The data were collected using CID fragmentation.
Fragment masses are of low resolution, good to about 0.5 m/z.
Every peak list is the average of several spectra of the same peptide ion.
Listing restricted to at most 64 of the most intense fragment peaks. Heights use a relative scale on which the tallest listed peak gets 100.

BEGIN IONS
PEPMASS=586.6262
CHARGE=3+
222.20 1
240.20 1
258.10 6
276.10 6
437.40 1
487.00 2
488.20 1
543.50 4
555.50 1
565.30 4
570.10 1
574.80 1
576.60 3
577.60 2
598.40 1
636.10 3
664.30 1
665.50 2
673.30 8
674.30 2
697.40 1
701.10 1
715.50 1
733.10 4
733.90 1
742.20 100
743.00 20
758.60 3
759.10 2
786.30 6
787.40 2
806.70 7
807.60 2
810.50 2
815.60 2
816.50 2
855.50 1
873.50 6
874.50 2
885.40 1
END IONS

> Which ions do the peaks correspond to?
487.00 → y8++
786.30 → b6+
873.50 → b7+ +S
742.20 → b12++
787.40 → b6+ M+1
874.50 → b7+ M+1

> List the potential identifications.
EKWVKDSMNHLDQK (high)

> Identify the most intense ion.
The ion b12++ gives the peak at m/z 742.20; it corresponds to the first 12 residues (EKWVKDSMNHLD), charge 2+.

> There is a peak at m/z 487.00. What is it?
The ion observed at m/z 487.00 is y8++. It represents the last 8 residues (SMNHLDQK), charge 2+.

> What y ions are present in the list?
y8.

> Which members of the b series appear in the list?
b6, b7 and b12.